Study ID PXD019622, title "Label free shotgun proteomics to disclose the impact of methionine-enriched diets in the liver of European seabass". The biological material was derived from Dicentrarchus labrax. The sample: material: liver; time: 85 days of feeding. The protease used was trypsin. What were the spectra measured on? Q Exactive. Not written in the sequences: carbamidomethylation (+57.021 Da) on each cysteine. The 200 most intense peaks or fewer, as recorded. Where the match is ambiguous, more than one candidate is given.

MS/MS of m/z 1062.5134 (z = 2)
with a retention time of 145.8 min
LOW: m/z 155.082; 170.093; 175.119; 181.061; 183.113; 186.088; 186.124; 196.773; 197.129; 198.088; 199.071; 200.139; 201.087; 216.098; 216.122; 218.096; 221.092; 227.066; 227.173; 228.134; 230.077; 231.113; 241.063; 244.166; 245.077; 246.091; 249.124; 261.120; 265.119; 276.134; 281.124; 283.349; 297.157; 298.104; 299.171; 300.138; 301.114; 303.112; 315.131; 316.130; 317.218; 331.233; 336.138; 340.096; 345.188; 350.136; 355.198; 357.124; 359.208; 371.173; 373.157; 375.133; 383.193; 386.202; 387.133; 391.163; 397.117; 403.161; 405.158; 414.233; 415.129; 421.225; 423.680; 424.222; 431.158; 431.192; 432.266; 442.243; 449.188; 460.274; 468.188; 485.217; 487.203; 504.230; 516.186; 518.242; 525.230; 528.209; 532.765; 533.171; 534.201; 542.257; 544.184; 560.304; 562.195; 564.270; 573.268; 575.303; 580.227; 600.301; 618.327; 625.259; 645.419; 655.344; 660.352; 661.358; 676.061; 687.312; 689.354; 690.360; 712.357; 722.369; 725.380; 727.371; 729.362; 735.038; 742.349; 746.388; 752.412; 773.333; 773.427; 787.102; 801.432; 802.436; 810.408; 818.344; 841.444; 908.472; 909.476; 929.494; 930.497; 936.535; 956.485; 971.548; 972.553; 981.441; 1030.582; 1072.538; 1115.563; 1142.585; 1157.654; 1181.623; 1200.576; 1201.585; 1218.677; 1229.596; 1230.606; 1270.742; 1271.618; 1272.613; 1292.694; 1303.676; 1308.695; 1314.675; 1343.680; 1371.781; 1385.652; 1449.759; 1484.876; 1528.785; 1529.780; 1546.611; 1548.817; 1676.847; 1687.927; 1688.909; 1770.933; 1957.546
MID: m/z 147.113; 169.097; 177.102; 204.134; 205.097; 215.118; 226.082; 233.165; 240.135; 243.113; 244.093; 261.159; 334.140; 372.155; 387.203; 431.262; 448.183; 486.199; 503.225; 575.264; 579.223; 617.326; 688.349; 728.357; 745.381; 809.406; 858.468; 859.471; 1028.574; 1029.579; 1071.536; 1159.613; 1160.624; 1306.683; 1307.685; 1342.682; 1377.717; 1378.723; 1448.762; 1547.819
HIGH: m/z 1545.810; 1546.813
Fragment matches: 147.113 y1, 204.134 y2, 317.218 y3, 431.262 y4, 560.304 y5, 617.326 y6, 745.381 y7, 858.468 y8, 971.548 y9, 1028.574 y10, 1159.613 y11, 1306.683 y12, 1377.717 y13, 1448.762 y14, 1545.810 y15, 1676.847 y16, 205.097 b2, 334.140 b3, 448.183 b4, 579.223 b5, 818.344 b8, 186.124 y2-H2O, 414.233 y4-NH3, 600.301 y6-NH3, 727.371 y7-H2O, 728.357 y7-NH3, 841.444 y8-NH3, 1142.585 y11-NH3, 1528.785 y15-NH3, 316.130 b3-H2O, 431.158 b4-NH3, 562.195 b5-NH3, 177.102 a2, 169.097 int PA, 186.088 int QG, 200.139 int NI-CO, 216.098 int EN-CO, 218.096 int NM-CO, 226.082 int EN-H2O, 227.173 int IL, 228.134 int NI, 240.135 int PAA, 244.093 int EN, 246.091 int NM, 299.171 int LQG, 300.138 int MPA, 301.114 int GEN, 315.131 int QGE, 336.138 int FMG, 357.124 int ENM-H2O, 371.173 int MPAA, 375.133 int ENM, 387.203 int PAAF, 391.163 int FEN, 518.242 int PAAFM, 575.264 int PAAFMG, 432.266 y4 isotope, 449.188 b4 isotope, 580.227 b5 isotope, 618.327 y6 isotope, 729.362 y7-NH3 isotope, 746.388 y7 isotope, 859.471 y8 isotope, 972.553 y9 isotope, 1029.579 y10 isotope, 1030.582 y10 2nd isotope, 1160.624 y11 isotope, 1307.685 y12 isotope, 1308.695 y12 2nd isotope, 1378.723 y13 isotope, 1449.759 y14 isotope, 1529.780 y15-NH3 isotope, 1546.813 y15 isotope, 1547.819 y15 2nd isotope, 1548.817 y15 3rd isotope
Sequence: GFENMPAAFMGILQGENIGK, probability 99%
Molecular formula: C94H146N24O28S2; Mass error: -2.7 ppm; Matched intensity: 59%; Bonds covered: 18 of 19; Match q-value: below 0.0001; Protein match: Prostaglandin reductase 1 (LOC127379317, A0A8C4EBN5); Residues: 305-324; Neutral mass: 2123.012 Da; Order not shown by the fragments: G1-F2